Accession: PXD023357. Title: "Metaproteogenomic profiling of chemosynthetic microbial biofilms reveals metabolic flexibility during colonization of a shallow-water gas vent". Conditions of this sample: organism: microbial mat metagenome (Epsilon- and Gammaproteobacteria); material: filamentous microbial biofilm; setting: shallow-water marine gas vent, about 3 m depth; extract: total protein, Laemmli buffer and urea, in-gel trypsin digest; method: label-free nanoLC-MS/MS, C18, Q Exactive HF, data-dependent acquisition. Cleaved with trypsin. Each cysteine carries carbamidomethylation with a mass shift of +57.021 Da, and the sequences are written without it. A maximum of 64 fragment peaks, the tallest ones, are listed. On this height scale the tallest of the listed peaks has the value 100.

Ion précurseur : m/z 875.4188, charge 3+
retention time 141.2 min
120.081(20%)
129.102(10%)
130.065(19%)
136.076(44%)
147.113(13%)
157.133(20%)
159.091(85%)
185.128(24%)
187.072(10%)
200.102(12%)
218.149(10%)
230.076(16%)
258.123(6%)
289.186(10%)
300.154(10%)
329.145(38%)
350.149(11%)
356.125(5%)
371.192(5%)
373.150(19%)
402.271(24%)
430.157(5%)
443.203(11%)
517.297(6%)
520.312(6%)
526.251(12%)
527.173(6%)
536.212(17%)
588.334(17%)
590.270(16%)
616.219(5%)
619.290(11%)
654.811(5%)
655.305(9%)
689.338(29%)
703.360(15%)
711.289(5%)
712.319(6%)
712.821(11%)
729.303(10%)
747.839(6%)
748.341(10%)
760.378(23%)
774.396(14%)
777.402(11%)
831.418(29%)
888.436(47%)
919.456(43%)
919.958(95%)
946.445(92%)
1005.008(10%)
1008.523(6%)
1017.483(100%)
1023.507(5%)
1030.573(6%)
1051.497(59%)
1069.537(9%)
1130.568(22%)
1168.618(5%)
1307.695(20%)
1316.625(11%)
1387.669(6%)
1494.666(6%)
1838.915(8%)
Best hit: ASHFFVAQYWADALAKGDNAELAE [very strong, 99%]
Modified residues: none; Matched intensity: 62%; Cleavages seen: 12 of 23; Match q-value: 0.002; Neutral mass: 2623.235 Da; Peptide ends: one end was not made by the enzyme; Residues whose order the peaks leave open: A1-F4, K16-E24
Ion assignments: F immonium 120.081 | Y immonium 136.076 | int AL-CO 157.133 | W immonium 159.091 | int AL 185.128 | int AD 187.072 | int AQ 200.102 | int DN 230.076 | int WA 258.123 | int DAL 300.154 | int YW 350.149 | int ADAL 371.192 | int WAD 373.150 | int DNAE 430.157 | b4 443.203 | b9(2+) 526.251 | int YWAD 536.212 | b5 590.270 | b10(2+) 619.290 | b11(2+) 654.811 | b6 689.338 | b12(2+) 712.319 | b13(2+) 747.839 | b13(2+)+i 748.341 | b7 760.378 | b8 888.436 | y9 946.445 | y10 1017.483 | a9 1023.507 | b9 1051.497 | y11 1130.568 | y13 1316.625 | y14 1387.669 | b13 1494.666